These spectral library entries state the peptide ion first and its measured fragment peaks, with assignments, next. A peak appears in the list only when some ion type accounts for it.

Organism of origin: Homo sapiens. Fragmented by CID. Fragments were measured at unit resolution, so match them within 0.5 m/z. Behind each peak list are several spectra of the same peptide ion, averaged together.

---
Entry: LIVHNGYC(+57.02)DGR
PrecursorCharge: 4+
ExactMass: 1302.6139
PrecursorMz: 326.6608
mzs: [298.3, 318.0]
intensities: [35, 100]
assignment: ["a3+", "b6++"]
How sure: fairly confident